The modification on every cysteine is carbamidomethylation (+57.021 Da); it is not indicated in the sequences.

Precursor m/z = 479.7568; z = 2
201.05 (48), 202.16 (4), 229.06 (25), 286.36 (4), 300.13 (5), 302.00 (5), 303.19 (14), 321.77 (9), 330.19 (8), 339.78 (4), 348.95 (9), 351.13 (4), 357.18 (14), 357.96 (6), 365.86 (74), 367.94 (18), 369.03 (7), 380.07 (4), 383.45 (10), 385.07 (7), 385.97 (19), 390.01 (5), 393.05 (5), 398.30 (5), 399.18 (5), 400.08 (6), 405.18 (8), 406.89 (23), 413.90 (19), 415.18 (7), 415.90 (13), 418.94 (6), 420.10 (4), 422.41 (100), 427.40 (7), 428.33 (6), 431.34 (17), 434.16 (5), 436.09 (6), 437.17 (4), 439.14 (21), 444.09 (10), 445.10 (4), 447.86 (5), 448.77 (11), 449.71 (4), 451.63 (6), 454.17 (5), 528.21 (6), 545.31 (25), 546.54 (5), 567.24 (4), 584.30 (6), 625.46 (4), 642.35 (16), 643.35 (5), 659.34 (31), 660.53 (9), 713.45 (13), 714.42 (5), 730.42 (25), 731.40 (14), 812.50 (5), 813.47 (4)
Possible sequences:
1) DLANNKRQ (prob. 99%)
Theoretical neutral mass: 957.4992 Da
Mass error: -0.2 ppm
Intensity explained: 57%
Cleavages seen: 7 of 7
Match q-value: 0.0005
Taxon: Schizosaccharomyces pombe
Identified fragments:
422.41 → y7²⁺
365.86 → y6²⁺
201.05 → a2
659.34 → y5
229.06 → b2
730.42 → y6
545.31 → y4
406.89 → b7²⁺
431.34 → y3
642.35 → y5-NH3
303.19 → y2
731.40 → y6 isotope
660.53 → y5 isotope
330.19 → y5²⁺
528.21 → b5
300.13 → b3
812.50 → b7
643.35 → y5-NH3 isotope

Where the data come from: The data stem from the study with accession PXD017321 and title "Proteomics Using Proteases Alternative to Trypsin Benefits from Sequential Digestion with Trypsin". This sample is of Schizosaccharomyces pombe OY26 origin. Sample details: strain: oy26; material: whole cell lysate; extract: in-gel digest with AspN. Proteolytic enzyme: Asp-N. Mass spectrometer: LTQ Orbitrap Elite. Fragmentation method: CID. Fragment tolerance: 0.5 m/z.